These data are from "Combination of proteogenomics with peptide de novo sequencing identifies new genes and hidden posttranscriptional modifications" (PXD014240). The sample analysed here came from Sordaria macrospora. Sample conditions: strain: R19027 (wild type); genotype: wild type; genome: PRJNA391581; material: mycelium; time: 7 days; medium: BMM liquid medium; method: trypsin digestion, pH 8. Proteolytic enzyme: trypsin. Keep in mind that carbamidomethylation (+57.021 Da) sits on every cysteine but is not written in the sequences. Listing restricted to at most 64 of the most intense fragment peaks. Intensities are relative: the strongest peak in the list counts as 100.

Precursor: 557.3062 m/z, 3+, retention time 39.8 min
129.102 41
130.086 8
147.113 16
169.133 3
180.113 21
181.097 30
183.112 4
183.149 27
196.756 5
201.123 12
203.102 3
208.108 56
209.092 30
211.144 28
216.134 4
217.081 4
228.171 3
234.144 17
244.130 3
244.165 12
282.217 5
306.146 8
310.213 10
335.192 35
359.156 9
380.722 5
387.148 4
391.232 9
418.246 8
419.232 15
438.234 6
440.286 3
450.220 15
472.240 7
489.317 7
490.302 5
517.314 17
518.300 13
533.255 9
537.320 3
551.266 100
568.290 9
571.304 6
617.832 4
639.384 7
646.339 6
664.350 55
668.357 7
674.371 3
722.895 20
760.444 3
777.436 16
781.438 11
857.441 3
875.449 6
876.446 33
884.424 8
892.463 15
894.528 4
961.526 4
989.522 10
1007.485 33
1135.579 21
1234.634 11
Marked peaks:
y1	147.113
y2	234.144
y3	335.192
y4	450.220
y5	551.266
y6	664.350
y7	777.436
y8	892.463
y9	1007.485
y10	1135.579
y10(2+)	568.290
y11	1234.634
y11(2+)	617.832
y12(2+)	674.371
y13(2+)	722.895
b12(2+)	668.357
y1-H2O	129.102
y1-NH3	130.086
y2-H2O	216.134
y5-H2O	533.255
y6-H2O	646.339
b2-H2O	208.108
b2-NH3	209.092
b3-NH3	306.146
b4-H2O	418.246
b4-NH3	419.232
b5-H2O	517.314
b5-NH3	518.300
b7-H2O	760.444
b7-H2O(2+)	380.722
b8-H2O	875.449
b8-NH3	876.446
b8-H2O(2+)	438.234
b9-NH3	989.522
int PL-CO	183.149
int PL	211.144
int TD	217.081
int VK	228.171
int KD	244.130
int PLV	310.213
int KDD	359.156
int KDDL	472.240
Best match: QPPLVKDDLITDTSK 99%
Calculated mass: 1668.8934 Da
Error: +2.0 ppm
Intensity explained: 81%
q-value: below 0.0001
Protein match: Protein farnesyltransferase subunit beta (SMACR_07927, A0A8S8ZSZ3)
Protein positions: 92-106
Precursor neutral mass: 1668.897 Da